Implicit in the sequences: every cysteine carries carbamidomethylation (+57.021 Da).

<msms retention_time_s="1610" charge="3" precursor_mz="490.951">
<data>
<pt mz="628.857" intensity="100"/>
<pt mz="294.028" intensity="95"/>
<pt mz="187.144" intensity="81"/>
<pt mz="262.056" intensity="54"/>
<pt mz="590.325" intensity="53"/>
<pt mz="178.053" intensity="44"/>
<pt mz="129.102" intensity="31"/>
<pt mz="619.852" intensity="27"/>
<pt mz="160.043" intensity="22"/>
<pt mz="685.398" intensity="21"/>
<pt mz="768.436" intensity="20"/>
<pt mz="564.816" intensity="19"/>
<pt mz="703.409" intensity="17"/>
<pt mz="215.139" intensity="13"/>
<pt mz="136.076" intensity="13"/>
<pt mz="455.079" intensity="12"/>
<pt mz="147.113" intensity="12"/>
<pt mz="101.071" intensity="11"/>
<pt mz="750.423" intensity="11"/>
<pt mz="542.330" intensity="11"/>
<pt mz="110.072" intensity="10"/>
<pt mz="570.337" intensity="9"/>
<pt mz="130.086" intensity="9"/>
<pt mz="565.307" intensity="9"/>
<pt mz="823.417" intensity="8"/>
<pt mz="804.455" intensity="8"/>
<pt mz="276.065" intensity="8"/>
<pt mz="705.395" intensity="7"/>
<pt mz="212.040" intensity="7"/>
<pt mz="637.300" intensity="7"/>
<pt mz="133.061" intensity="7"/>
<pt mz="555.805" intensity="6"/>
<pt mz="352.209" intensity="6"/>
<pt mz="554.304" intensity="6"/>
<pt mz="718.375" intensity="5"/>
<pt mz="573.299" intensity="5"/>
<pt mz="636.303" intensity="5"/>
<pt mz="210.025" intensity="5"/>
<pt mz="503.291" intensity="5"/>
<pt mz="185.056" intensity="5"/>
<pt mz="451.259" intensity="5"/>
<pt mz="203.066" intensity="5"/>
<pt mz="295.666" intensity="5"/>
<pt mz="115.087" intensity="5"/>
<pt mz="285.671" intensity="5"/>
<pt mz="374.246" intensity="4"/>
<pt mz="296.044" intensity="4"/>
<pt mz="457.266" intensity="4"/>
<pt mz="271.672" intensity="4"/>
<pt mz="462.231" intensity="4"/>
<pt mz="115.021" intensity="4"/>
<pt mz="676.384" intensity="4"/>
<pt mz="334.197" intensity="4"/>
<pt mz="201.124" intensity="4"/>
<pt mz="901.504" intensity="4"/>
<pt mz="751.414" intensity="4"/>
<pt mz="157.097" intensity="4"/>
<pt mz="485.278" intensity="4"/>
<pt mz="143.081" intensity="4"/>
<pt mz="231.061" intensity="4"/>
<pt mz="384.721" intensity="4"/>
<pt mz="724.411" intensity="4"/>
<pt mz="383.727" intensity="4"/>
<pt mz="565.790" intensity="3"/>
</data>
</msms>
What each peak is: 101.071 Q immonium, 129.102 y1-H2O+, 130.086 y1-NH3+, 147.113 y1+, 187.144 a2+, 201.124 y2-NH3+, 215.139 b2+, 285.671 b5++, 295.666 y5++, 334.197 b6++, 352.209 y6++, 384.721 b7++, 451.259 y8++, 457.266 y12+++, 485.278 prec-NH3+++, 503.291 y4+, 570.337 b5+, 573.299 y5-NH3+, 590.325 y5+, 619.852 y11-H2O++, 628.857 y11++, 685.398 y12++, 703.409 y6+, 750.423 b7-H2O+, 751.414 b7-NH3+, 768.436 b7+, 804.455 y7+, 901.504 y8+
Possible sequences:
1. TLQRAPTISERAK, probability 99%
Intensity explained: 53% | Cleavages seen: 8 of 12 | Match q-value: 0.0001 | Source protein: Serine/threonine-protein kinase OSR1 (OXSR1, O95747) | Taxon: Homo sapiens | Precursor neutral mass: 1469.831 Da

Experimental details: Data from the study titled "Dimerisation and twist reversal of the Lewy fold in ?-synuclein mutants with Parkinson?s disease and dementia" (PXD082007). Organism(s): Homo sapiens. Sample details: material: brain; extract: sarkosyl-insoluble fraction; method: label-free LC-MS/MS, Q Exactive Plus. The digesting enzyme was trypsin. Dissociation method: HCD.